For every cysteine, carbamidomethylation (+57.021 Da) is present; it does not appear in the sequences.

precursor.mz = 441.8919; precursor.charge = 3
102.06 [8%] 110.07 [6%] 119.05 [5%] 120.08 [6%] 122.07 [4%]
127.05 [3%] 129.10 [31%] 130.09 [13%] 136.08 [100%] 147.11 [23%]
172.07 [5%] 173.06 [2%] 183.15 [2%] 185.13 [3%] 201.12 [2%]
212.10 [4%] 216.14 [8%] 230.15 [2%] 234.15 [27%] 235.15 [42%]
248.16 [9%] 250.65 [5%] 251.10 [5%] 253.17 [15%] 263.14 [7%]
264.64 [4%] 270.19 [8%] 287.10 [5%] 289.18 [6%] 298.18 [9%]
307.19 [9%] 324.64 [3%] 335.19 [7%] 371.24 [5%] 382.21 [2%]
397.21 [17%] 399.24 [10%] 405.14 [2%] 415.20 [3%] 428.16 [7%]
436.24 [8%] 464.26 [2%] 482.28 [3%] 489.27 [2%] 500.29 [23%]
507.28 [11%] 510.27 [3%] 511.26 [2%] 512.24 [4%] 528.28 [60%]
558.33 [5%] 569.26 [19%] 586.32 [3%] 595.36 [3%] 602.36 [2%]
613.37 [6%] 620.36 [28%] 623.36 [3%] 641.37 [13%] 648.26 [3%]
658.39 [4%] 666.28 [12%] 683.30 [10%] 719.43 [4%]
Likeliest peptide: LREELNGDYSK (0.99)
Mods: none | Chemical formula: C56H90N16O21 | Monoisotopic mass: 1322.6466 Da | Precursor mass error: +5.5 ppm | Share of listed intensity explained: 67% | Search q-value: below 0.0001 | Taxon: Candida albicans | Measured neutral mass: 1322.654 Da | Order not fixed by the main ion series: L1-R2
Assignments: 102.06 [imm E], 129.10 [y1-H2O+], 130.09 [y1-NH3+], 136.08 [imm Y], 147.11 [y1+], 172.07 [int(NG)], 173.06 [int(GD)], 216.14 [y2-H2O+], 234.15 [y2+], 251.10 [int(YS)], 253.17 [b2-NH3+], 264.64 [b4++], 270.19 [b2+], 287.10 [int(NGD)], 371.24 [a3+], 382.21 [b3-NH3+], 397.21 [y3+], 399.24 [b3+], 415.20 [int(REE)], 500.29 [a4+], 510.27 [b4-H2O+], 511.26 [b4-NH3+], 512.24 [y4+], 528.28 [b4+], 569.26 [y5+], 613.37 [a5+], 623.36 [b5-H2O+], 641.37 [b5+], 666.28 [y6-NH3+], 683.30 [y6+]
Probably mixed in: YVIATSTK, 2+, precursor 441.75. Ions: 248.16 [y2+], 263.14 [b2+], 335.19 [y3+], 436.24 [y4+], 507.28 [y5+], 620.36 [y6+], 719.43 [y7+]

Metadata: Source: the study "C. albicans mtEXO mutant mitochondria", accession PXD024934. Taxon: Candida albicans. The peptides come from proteins digested with trypsin. For these measurements the instrument was LTQ Orbitrap Elite and fragmentation was done by HCD.